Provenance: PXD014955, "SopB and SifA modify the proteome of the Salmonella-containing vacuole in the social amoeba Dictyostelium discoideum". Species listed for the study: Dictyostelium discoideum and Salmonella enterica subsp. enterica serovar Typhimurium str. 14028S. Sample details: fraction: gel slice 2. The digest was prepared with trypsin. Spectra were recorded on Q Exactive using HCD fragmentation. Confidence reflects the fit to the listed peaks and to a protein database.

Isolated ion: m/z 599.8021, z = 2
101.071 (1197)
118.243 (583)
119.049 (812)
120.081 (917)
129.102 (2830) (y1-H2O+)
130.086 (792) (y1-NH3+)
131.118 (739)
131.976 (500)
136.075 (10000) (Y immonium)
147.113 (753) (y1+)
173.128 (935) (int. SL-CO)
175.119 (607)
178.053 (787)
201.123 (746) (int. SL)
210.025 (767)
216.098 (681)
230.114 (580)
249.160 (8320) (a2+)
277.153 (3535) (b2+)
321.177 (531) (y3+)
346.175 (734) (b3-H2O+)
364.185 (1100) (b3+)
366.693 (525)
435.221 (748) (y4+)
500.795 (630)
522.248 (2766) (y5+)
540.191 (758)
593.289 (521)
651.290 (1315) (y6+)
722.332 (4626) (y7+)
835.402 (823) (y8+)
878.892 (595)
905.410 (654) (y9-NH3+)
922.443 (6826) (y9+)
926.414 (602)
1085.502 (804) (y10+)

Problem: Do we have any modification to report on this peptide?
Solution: The answer is no.

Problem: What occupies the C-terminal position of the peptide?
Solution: Lysine [K].

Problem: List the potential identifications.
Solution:
1. LYSLAESNSSK (firm, 99%)

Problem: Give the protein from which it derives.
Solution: Centrosomal protein 224 (mtaA, Q1ZXQ8, Dictyostelium discoideum), residues 1527 to 1537.

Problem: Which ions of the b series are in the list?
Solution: b2 and b3.

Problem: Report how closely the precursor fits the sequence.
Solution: The error is +1.6 ppm, given a calculated m/z of 599.8011.

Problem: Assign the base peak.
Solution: m/z 136.075 is identified as Y immonium, representing the immonium ion of tyrosine.